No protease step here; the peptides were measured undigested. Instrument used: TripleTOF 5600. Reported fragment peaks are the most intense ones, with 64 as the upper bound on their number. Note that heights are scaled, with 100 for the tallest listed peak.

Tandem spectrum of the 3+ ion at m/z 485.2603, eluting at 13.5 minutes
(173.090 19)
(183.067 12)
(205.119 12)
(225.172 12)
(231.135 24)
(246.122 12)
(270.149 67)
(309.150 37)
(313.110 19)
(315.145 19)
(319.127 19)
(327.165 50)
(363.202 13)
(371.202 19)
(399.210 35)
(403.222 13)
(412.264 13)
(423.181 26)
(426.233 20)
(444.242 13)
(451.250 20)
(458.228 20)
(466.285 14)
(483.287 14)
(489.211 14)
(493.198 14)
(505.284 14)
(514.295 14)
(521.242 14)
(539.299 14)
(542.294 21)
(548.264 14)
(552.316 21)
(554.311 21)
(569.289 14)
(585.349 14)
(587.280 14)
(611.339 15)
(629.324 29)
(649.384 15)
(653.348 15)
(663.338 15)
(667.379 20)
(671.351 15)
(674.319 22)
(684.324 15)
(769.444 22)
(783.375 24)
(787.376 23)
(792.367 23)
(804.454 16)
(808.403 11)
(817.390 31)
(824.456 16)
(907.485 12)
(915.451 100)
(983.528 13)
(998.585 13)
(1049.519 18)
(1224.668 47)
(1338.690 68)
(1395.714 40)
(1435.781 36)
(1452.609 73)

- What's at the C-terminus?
  P, proline.

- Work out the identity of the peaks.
  y2 +GP	173.090
y3 +P	270.149
y4 +G	327.165
y5 +V	426.233
y7 +QI	667.379
b5	542.294
b6 +S	629.324
b8 +SA	787.376
b9 +Q	915.451
b9 2+	458.228
b14	1338.690
y4-H2O	309.150
y9-NH3	808.403
a5	514.295

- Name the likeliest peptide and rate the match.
  ADKNISSAQIVGPGP - very strong

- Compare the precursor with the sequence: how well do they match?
  Calculated m/z 485.2597 implies an error of +1.2 ppm.

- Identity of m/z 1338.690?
  Ion: b14. m/z: 1338.690. Corresponds to the first 14 residues (ADKNISSAQIVGPG), charge 1+.

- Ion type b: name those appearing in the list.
  b5, b6, b8, b9 and b14.